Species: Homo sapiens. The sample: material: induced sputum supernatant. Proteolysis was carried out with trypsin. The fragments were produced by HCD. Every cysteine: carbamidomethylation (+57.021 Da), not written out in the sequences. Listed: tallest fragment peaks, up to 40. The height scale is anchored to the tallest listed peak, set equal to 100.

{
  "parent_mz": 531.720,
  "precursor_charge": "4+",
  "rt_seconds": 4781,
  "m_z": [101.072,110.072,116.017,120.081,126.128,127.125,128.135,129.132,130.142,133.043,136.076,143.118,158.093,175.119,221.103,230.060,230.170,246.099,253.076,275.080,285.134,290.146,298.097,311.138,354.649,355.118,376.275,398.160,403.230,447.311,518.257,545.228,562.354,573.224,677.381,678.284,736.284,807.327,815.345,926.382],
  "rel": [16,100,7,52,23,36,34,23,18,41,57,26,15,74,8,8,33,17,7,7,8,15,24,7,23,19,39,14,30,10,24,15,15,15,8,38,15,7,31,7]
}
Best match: AGCHFYAVCNQHCDIDR as its M+1 isotope
Confidence: 75%
Also possible: AGCHFYAVCN(deam)QHCDIDR (prob. 10%)
Protein: Mucin-5B (MUC5B, Q9HC84) | Location: 4965-4981 | Species: Homo sapiens | Measured neutral mass: 2122.851 Da (M+1 peak)
Marked peaks, assuming the first: 101.07 a2+; 110.07 H immonium; 120.08 F immonium; 133.04 C(cam) immonium; 136.08 Y immonium; 158.09 y1-NH3+; 175.12 y1+; 275.08 int. CN; 285.13 int. HF; 290.15 y2+; 298.10 int. CH; 311.14 int. FY; 355.12 int. GCH; 403.23 y3+; 518.26 y4+; 545.23 a5+; 573.22 b5+; 678.28 y5+; 736.28 b6+; 807.33 b7+; 815.35 y6+; 926.38 y7-NH3+